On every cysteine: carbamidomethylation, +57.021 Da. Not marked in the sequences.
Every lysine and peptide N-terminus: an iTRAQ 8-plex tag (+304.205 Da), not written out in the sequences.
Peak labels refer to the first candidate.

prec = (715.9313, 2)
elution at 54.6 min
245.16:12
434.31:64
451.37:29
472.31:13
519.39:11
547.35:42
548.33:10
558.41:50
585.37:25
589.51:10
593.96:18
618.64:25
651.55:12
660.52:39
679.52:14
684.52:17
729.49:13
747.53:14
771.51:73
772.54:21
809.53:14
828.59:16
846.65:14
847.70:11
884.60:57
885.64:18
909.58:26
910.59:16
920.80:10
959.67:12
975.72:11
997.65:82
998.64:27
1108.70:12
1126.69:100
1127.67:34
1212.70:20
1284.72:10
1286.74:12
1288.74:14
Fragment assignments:
245.16 y2
472.31 y4
585.37 y5
684.52 y6
771.51 y7
884.60 y8
997.65 y9
434.31 b1
547.35 b2
660.52 b3
747.53 b4
846.65 b5
959.67 b6
558.41 b7 2+
593.96 b8 2+
729.49 b4-H2O
828.59 b5-H2O
519.39 a2
548.33 b2 iso1
772.54 y7 iso1
885.64 y8 iso1
998.64 y9 iso1
Shortlist:
- ELLSVLRAPE (prob. 99%)
Calculated mass: 1429.8447 Da; Error: +2.3 ppm; Cleavages seen: 8 of 9; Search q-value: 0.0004; From protein: Polyamine-modulated factor 1 (Pmf1, D3ZEH8); Protein positions: 193-202; Measured neutral mass: 1429.848 Da; Order taken from the database: P9-E10

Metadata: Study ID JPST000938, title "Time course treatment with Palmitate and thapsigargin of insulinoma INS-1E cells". This sample is of Rattus rattus origin. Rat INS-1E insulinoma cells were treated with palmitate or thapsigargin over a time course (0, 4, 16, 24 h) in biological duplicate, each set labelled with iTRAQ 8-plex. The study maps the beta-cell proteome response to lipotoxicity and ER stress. Experimental condition: material: INS-1E insulinoma cells; strain: INS-1E. The digest was prepared with trypsin. Mass spectrometer LTQ Orbitrap Velos, fragmentation CID. Low-resolution MS/MS; allow 0.5 m/z on fragment masses.